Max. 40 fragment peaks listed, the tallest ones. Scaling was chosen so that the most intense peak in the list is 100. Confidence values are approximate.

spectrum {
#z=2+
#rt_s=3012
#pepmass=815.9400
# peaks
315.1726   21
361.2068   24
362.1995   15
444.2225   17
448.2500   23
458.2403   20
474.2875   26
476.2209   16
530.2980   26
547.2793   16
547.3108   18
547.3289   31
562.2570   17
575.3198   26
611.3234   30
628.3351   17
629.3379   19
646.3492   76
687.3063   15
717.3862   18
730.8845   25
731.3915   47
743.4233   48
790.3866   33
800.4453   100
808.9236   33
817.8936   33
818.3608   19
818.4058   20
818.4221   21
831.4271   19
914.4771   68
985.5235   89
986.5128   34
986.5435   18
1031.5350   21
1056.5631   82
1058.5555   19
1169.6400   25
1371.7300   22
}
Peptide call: VAFGSLAANGPTALVDK (very strong)
Molecular formula: C73H119N19O23 | Calculated monoisotopic mass: 1629.8726 Da | Mass error: -4.4 ppm | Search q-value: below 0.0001 | Order taken from the database: V1-A2, F3-S5, P11-A13, V15-K17
Peak annotations: y3 361.21, b5-H2O 444.22, y4 474.29, b6 575.32, b7-H2O 628.34, y6-NH3 629.34, b7 646.35, b8 717.39, y15++ 730.88, y7 743.42, y8 800.45, b9 831.43, y9 914.48, y10 985.52, y11 1056.56, y12 1169.64

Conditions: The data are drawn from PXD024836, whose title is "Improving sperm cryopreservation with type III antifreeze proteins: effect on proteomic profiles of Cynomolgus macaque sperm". Sample conditions: organism: Macaca fascicularis; material: sperm. Enzymatic digestion was performed using trypsin. The spectra were recorded on timsTOF Pro.